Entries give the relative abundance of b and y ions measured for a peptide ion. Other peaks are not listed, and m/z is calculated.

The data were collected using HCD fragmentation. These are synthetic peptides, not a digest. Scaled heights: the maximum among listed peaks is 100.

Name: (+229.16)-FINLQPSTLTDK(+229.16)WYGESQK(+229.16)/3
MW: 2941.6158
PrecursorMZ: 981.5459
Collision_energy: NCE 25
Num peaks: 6
742.419 100 y8^2
845.508 50 b5
1049.565 75 y14^2
1083.604 25 b14^2
1227.157 25 y17^2
1459.799 25 b11

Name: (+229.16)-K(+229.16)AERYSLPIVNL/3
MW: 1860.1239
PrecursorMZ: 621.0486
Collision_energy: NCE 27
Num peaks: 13
132.102 6 y1
246.145 41 y2
294.218 1 b1^2
345.213 9 y3
472.308 1 b4^2
555.350 4 y5
597.356 4 b6^2
653.898 22 b7^2
702.424 12 b8^2
758.966 100 b9^2
808.500 86 b10^2
865.522 20 b11^2
1306.788 1 b7

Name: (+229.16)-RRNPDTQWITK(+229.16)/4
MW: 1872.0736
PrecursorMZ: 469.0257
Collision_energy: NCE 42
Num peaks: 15
239.165 1 y2^2
271.690 2 b2^2
290.170 22 b5^3
323.852 2 b6^3
328.711 4 b3^2
366.539 4 b7^3
376.276 38 y1
377.238 3 b4^2
434.751 51 b5^2
477.323 100 y2
485.275 15 b6^2
549.304 36 b7^2
590.407 11 y3
642.344 4 b8^2
656.415 1 b3

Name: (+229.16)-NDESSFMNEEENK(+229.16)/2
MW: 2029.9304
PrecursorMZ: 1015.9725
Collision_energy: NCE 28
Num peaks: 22
344.213 17 b1
376.276 41 y1
459.240 100 b2
490.319 47 y2
588.283 43 b3
619.361 30 y3
675.315 14 b4
748.404 26 y4
762.347 23 b5
877.446 25 y5
909.415 27 b6
991.489 40 y6
1040.456 29 b7
1122.530 25 y7
1154.499 19 b8
1269.598 14 y8
1283.541 19 b9
1356.630 17 y9
1412.584 19 b10
1443.662 27 y10
1541.626 17 b11
1572.705 31 y11

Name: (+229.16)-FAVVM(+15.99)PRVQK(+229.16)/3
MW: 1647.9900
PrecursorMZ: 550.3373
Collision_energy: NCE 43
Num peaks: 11
376.276 49 y1
377.239 41 b1
428.782 29 y5^2
448.276 82 b2
504.334 43 y2
547.344 100 b3
603.403 38 y3
646.413 52 b4
856.557 4 y5
1201.729 3 y8
1272.766 18 y9

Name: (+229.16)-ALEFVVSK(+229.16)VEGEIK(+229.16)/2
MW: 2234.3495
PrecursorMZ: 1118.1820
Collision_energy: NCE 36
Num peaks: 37
301.207 53 b1
376.276 92 y1
414.291 46 b2
489.360 48 y2
543.334 100 b3
618.402 12 y3
630.900 6 y7^2
666.918 10 b8^2
674.416 22 y8^2
675.424 69 y4
690.402 86 b4
716.452 8 b9^2
723.950 14 y9^2
773.484 12 y10^2
780.974 21 b10^2
789.471 96 b5
804.466 41 y5
809.484 10 b11^2
847.019 25 y11^2
874.006 45 b12^2
888.539 65 b6
903.535 42 y6
911.540 12 y12^2
930.548 26 b13^2
968.082 24 y13^2
975.571 18 b7
1260.793 28 y7
1332.829 29 b8
1347.825 71 y8
1431.898 24 b9
1446.893 46 y9
1545.962 23 y10
1560.940 29 b10
1693.030 22 y11
1747.004 20 b12
1822.073 7 y12
1860.088 14 b13

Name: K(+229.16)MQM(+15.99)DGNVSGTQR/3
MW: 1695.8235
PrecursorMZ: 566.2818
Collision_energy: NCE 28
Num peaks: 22
175.119 7 y1
303.178 4 y2
309.186 11 b3^2
382.703 24 b4^2
404.225 4 y3
440.217 8 b5^2
461.247 26 y4
468.728 5 b6^2
489.306 59 b2
525.749 16 b7^2
540.741 5 y10^2
548.279 100 y5
575.283 39 b8^2
604.770 5 y11^2
617.364 34 b3
618.799 4 b9^2
647.347 30 y6
761.390 17 y7
764.400 6 b4
818.411 20 y8
933.438 25 y9
1080.474 7 y10

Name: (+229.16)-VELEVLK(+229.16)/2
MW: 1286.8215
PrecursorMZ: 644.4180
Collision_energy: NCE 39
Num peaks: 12
329.239 68 b1
376.276 81 y1
458.281 88 b2
489.360 64 y2
571.365 36 b3
588.428 50 y3
700.408 100 b4
717.471 38 y4
799.476 65 b5
830.555 37 y5
912.560 33 b6
959.597 50 y6

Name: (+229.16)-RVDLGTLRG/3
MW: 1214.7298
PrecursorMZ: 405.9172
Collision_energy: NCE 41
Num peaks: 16
193.639 41 b1^2
232.140 10 y2
300.687 100 b3^2
345.224 20 y3
357.229 4 b4^2
385.740 20 b5^2
436.264 10 b6^2
446.272 27 y4
492.806 5 b7^2
503.294 66 y5
600.367 10 b3
616.378 47 y6
731.405 16 y7
770.472 5 b5
830.473 9 y8
871.520 4 b6

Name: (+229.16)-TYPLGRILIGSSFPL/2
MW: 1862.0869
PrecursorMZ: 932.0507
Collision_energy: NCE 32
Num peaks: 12
229.155 100 y2
331.218 26 b1
376.223 11 y3
494.281 32 b2
572.358 5 b8^2
628.900 11 b9^2
700.927 5 b11^2
744.443 42 b12^2
817.977 58 b13^2
866.503 5 b14^2
1369.820 16 y13
1634.947 5 b13

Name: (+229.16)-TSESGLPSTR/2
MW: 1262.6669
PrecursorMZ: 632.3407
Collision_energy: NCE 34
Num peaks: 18
175.119 66 y1
276.167 9 y2
331.218 35 b1
363.199 3 y3
418.250 12 b2
460.251 32 y4
547.292 33 b3
573.336 5 y5
630.357 14 y6
634.325 13 b4
691.346 55 b5
717.389 39 y7
804.430 100 b6
846.432 8 y8
901.483 2 b7
933.464 31 y9
988.515 7 b8
1089.562 14 b9

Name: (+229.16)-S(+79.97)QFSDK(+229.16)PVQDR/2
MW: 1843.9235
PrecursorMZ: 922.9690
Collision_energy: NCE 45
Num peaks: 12
175.119 100 y1
290.146 12 y2
397.169 6 b1
418.204 11 y3
486.295 29 y6^2
517.273 4 y4
614.326 44 y5
971.584 56 y6
1086.610 3 y7
1173.642 5 y8
1320.711 3 y9
1555.792 3 b9

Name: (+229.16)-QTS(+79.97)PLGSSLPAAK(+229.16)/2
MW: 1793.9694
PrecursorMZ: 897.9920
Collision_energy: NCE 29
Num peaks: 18
358.229 40 b1
376.276 38 y1
447.313 21 y2
459.276 21 b2
518.350 2 y3
615.403 100 y4
626.275 2 b3
728.487 10 y5
815.519 12 y6
836.412 8 b5
893.433 3 b6
902.551 12 y7
959.572 22 y8
1072.656 4 y9
1169.709 56 y10
1180.581 3 b9
1419.708 3 b12
1437.755 2 y12